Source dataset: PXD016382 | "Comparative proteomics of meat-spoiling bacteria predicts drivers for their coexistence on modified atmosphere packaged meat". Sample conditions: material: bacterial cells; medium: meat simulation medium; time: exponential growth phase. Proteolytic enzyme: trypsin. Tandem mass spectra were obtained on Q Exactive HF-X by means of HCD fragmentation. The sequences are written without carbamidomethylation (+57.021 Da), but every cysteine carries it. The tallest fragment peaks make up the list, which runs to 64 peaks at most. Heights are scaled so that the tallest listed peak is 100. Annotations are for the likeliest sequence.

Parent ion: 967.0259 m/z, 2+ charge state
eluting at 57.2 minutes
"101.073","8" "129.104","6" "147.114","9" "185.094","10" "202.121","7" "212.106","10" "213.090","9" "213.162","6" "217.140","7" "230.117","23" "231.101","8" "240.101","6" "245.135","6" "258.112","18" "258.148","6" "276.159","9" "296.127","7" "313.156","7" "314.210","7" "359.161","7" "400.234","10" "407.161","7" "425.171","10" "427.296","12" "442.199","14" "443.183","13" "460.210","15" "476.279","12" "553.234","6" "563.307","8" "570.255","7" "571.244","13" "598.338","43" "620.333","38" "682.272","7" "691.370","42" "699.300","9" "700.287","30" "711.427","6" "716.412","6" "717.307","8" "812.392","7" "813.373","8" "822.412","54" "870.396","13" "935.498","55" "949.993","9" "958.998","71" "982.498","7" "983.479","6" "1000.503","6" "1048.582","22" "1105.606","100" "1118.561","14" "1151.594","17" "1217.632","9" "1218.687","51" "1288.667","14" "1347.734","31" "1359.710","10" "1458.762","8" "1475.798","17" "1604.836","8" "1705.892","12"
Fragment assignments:
m/z 129.10: y1-H2O
m/z 147.11: y1
m/z 213.16: b2
m/z 258.15: y2-H2O
m/z 276.16: y2
m/z 314.21: b3
m/z 476.28: y4
Match: VLTAAN(+0.98)VM(+15.99)IEPTTVSLEK (0.30)
Precursor neutral mass: 1932.037 Da